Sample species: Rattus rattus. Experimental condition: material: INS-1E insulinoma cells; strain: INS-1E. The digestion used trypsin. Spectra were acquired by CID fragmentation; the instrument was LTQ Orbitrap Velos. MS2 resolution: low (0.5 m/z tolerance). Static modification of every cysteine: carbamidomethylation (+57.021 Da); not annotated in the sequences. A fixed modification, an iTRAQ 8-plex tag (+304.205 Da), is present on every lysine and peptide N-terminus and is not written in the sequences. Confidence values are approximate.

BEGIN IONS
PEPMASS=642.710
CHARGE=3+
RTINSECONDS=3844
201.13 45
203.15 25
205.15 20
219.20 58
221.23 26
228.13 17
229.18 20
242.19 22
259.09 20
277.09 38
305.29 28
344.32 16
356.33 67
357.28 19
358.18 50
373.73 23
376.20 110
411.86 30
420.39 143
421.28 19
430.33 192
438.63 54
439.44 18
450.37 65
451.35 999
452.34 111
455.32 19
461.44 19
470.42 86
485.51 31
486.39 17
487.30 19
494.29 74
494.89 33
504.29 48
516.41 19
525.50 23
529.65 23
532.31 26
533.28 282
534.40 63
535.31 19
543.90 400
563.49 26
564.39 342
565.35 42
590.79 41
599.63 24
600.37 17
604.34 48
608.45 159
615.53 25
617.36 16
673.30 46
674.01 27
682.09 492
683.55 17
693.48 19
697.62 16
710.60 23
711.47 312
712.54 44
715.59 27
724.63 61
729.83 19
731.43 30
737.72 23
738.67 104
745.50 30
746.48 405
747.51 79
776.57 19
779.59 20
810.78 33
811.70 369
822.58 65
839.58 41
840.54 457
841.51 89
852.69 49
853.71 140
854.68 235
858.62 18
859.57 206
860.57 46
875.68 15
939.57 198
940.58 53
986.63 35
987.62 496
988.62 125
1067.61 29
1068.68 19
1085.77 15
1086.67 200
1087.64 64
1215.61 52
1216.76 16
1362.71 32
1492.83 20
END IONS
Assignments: y1 +K (451.35) | y2 +I (564.39) | y3 +M[+15.9949] (711.47) | y3++ (356.33) | y4 +E (840.54) | y5 +V (939.57) | y5++ (470.42) | y6 +Q (1067.61) | y7++ +L (590.79) | b1 +D (420.39) | b2 +I (533.28) | b4 +VN (746.48) | b5 +L (859.57) | b5++ (430.33) | b6 +Q (987.62) | b6++ (494.29) | b7 +V (1086.67) | b7++ (543.90) | b8 +E (1215.61) | b8++ (608.45) | b9 +M[+15.9949] (1362.71) | b9++ (682.09) | b10++ +I (738.67) | y4-H2O (822.58) | a3 (604.34) | b1 iso1 (421.28) | y1 iso1 (452.34) | y2 iso1 (565.35) | y3 iso1 (712.54) | b4 iso1 (747.51) | y4 iso1 (841.51) | b5 iso1 (860.57) | y5 iso1 (940.58) | b6 iso1 (988.62) | b7 iso1 (1087.64) | b8 iso1 (1216.76)
Best hit: DIVNLQVEM[+15.9949]IK, probability 99%
PTMs: oxidation on M9; Chemical formula: C71[13C]14H148N20[15N]2O25S; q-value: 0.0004; Protein: NEDD1 gamma-tubulin ring complex targeting factor (Nedd1, A0ABK0L1L0); Position in protein: 626-636; Neutral mass: 1925.108 Da